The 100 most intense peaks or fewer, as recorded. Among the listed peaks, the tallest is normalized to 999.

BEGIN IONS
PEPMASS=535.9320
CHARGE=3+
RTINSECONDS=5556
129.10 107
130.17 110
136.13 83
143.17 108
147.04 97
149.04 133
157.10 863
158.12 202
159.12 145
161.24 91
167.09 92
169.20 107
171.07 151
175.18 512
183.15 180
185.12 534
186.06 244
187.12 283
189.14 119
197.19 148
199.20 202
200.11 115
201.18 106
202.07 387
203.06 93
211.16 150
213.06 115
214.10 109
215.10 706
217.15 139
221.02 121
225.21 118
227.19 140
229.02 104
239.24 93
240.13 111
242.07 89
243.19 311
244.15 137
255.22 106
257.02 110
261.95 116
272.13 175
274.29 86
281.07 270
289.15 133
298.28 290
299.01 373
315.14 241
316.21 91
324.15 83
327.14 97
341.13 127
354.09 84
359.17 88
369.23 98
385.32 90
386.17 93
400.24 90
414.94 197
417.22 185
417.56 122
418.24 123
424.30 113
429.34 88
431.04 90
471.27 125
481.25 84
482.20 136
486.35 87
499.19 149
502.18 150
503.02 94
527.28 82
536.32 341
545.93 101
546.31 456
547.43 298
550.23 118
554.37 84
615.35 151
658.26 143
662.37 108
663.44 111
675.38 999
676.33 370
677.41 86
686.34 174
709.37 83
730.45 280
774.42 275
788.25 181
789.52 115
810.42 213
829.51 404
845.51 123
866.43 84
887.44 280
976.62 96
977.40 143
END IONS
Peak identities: 175.18 [y1] | 289.15 [y2] | 417.22 [y3] | 546.31 [y4] | 675.38 [y5] | 788.25 [y6] | 976.62 [y8] | 554.37 [y9 2+] | 185.12 [b2] | 386.17 [b4] | 499.19 [b5] | 157.10 [a2 or y1-H2O] | 272.13 [b3 or y2-NH3] | 676.33 [y5 iso1]
Matches:
1. ALSNLMSTLEEQNR, 99%
Mods: none; Molecular formula: C65H112N20O25S; Calculated mass: 1604.7828 Da; Protein match: S1 motif domain-containing protein (AB1Y20_001434, A0AB34KBN9); Location: 307-320; Protein's organism: Prymnesium parvum; Observed mass: 1604.774 Da

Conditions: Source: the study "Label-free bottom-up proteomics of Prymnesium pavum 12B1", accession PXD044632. The sample material stems from Prymnesium parvum. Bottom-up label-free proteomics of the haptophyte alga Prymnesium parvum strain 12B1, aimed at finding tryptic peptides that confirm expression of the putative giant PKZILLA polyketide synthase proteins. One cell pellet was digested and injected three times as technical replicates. Experimental condition: strain: 12B1; material: lyophilized cell pellet; extract: tryptic peptides (urea/SDS lysate). Digestion: trypsin. The instrument in this experiment was Orbitrap Fusion; ions were fragmented by HCD. Fragment masses are of low resolution, good to about 0.5 m/z.